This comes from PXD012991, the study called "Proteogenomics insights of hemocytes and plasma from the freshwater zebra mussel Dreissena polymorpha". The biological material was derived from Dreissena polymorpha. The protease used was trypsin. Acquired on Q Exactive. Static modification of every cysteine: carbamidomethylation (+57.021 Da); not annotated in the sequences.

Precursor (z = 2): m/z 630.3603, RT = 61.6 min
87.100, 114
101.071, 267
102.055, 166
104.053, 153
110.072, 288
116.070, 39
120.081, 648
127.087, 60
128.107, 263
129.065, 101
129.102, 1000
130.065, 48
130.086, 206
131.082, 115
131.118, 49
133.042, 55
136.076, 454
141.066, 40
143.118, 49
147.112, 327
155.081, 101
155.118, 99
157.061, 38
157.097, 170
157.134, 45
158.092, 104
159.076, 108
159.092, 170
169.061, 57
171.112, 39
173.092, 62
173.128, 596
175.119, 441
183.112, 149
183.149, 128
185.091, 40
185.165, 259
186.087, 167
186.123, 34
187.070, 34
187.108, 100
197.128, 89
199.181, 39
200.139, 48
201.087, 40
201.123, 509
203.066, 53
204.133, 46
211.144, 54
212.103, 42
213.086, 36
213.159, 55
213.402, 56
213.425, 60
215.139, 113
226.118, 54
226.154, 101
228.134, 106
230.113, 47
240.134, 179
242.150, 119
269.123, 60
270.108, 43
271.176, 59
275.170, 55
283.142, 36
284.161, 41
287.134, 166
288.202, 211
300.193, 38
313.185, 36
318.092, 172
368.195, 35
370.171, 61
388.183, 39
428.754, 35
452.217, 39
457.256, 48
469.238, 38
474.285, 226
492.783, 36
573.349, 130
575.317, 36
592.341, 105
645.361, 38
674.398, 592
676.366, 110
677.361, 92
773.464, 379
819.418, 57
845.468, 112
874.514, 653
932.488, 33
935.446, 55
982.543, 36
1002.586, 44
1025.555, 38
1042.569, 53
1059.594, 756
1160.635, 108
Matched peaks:
175.119  y1 +R
288.202  y2 +L
474.285  y3 +W
573.349  y4 +V
674.398  y5 +T
773.464  y6 +V
874.514  y7 +T
1002.586  y8 +Q
1059.594  y9 +G
1160.635  y10 +T
201.123  b2 +VT
158.092  y1-NH3
271.176  y2-NH3
457.256  y3-NH3
428.754  y7-H2O++
492.783  y8-H2O++
1042.569  y9-NH3
183.112  b2-H2O
240.134  b3-H2O
368.195  b4-H2O
469.238  b5-H2O
173.128  a2
269.123  int. TGQ-H2O
287.134  int. TGQ
300.193  int. VTV
388.183  int. TGQT
101.071  Q immonium
159.092  W immonium
Plausible peptides:
1) VTGQTVTVWLR 99%
Modifications: none
Theoretical neutral mass: 1258.7034 Da
Precursor mass error: +2.1 ppm
Order taken from the database: none